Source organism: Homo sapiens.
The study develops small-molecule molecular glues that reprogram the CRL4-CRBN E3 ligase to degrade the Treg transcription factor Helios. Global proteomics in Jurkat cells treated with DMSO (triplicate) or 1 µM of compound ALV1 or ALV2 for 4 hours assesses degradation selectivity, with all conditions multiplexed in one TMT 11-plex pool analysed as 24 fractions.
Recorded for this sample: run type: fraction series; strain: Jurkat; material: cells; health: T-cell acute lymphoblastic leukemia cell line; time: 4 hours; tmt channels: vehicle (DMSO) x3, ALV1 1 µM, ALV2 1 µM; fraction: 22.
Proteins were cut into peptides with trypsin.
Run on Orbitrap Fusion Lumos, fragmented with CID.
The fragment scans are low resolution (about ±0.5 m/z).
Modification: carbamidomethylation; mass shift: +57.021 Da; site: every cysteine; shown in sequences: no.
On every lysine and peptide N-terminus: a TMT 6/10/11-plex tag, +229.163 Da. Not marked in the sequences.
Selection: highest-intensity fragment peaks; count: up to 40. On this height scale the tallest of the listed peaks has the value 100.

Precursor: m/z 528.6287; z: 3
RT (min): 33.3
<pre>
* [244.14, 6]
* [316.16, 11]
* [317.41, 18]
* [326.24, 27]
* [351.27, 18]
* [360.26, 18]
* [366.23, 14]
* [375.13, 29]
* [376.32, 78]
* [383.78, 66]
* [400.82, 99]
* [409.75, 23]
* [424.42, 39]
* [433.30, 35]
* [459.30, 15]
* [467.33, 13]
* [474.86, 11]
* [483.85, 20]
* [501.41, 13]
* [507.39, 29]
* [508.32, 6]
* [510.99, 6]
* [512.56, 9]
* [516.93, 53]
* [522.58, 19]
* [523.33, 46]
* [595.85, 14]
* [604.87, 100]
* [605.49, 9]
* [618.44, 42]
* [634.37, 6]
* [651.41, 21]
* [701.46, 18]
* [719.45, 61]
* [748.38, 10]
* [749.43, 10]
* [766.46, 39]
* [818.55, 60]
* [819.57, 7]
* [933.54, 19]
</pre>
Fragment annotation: 326.24 y3^2 | 351.27 b5-H2O^2 | 360.26 b5^2 | 376.32 y1 | 383.78 y4^2 | 400.82 b6-H2O^2 | 409.75 b6^2 | 433.30 y5^2 | 467.33 b7^2 | 474.86 y6-H2O^2 | 483.85 y6^2 | 523.33 y2 | 595.85 b9-H2O^2 | 604.87 b9^2 | 618.44 b4 | 651.41 y3 | 701.46 b5-H2O | 719.45 b5 | 748.38 y4-H2O | 766.46 y4 | 818.55 b6 | 819.57 b6 13C | 933.54 b7
Peptide call: SSTITVDQM(ox)K, 0.99
Chemical formula: C61[13C]8H120N14[15N]2O23S
Precursor error: +0.0 ppm
Intensity explained: 74%
Backbone bonds with an ion: 6 of 9
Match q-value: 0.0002
Measured neutral mass: 1582.864 Da
Residues the ladder does not order: S1-I4